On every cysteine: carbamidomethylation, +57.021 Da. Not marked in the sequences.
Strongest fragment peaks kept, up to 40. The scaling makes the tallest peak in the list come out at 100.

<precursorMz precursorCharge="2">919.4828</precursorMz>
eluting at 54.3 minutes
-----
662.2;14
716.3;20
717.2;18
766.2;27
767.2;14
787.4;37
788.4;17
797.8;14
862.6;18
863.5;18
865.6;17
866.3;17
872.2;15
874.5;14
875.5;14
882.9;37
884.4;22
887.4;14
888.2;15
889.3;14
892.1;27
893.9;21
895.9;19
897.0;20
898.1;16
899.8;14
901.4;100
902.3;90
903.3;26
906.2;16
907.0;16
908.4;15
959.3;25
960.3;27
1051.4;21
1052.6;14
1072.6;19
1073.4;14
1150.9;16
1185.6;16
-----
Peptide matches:
1. LPQGEQLLGDAPETIEK, very likely
Modified residues: none | Formula: C80H132N20O29 | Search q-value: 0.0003 | Observed mass: 1836.951 Da | Order taken from the database: L1-Q6, P12-K17
Peaks accounted for: 716.3 y6, 787.4 y7, 902.3 y8, 959.3 y9, 1072.6 y10, 1185.6 y11, 766.2 b7, 1051.4 b10, 767.2 b7+i, 788.4 y7+i, 903.3 y8+i, 1073.4 y10+i

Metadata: Protease used: trypsin. The experiment used CID for fragmentation. Fragment masses are of low resolution, good to about 0.5 m/z.